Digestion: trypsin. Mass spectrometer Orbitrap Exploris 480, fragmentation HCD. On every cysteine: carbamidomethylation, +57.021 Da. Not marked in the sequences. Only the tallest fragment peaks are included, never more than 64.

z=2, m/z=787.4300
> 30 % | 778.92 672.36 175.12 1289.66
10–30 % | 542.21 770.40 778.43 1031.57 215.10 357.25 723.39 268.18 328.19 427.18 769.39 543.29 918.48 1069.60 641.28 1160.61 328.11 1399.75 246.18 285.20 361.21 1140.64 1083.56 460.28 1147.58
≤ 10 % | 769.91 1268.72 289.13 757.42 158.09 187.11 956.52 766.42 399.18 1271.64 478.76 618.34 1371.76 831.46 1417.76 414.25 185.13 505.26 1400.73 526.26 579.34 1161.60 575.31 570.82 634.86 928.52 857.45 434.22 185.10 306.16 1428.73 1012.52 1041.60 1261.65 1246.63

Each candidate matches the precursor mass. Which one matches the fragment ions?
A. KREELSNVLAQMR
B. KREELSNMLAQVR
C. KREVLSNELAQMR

Option A, KREELSNVLAQMR.

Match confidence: firm
Matched peaks:
175.12: y1
306.16: y2
434.22: y3
505.26: y4
618.34: y5
831.46: y7
918.48: y8
1031.57: y9
1160.61: y10
1289.66: y11
723.39: y12 2+
285.20: b2
414.25: b3
543.29: b4
857.45: b7
956.52: b8
478.76: b8 2+
1069.60: b9
1140.64: b10
570.82: b10 2+
1268.72: b11
634.86: b11 2+
1399.75: b12
158.09: y1-NH3
289.13: y2-NH3
1271.64: y11-H2O
1428.73: y12-NH3
268.18: b2-NH3
526.26: b4-NH3
928.52: a8
778.43: p-H2O 2+
778.92: p-NH3 2+
185.13: LA internal